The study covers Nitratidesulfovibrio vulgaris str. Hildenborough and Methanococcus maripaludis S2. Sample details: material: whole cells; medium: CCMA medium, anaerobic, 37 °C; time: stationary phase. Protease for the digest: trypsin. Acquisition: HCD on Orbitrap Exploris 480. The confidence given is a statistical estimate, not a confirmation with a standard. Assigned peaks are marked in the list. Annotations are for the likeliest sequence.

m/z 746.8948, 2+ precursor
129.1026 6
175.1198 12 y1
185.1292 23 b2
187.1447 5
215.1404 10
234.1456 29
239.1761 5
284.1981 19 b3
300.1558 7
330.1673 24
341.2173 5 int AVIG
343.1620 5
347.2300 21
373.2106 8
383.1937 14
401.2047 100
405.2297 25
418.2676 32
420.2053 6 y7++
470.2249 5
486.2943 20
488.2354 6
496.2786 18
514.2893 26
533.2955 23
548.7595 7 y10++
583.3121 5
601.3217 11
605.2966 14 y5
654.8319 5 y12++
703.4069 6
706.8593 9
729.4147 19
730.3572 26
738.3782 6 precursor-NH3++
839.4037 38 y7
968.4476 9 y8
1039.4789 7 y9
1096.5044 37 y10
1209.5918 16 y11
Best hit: IAVIGAEPHTEEAR (0.99)
Molecular formula: C64H105N19O22; Calculated monoisotopic mass: 1491.7682 Da; Precursor error: +4.6 ppm; Explained intensity: 30%; Bonds covered: 8 of 13; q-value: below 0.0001; Stretches of unproven order: I1-A2, P8-H9, T10-A13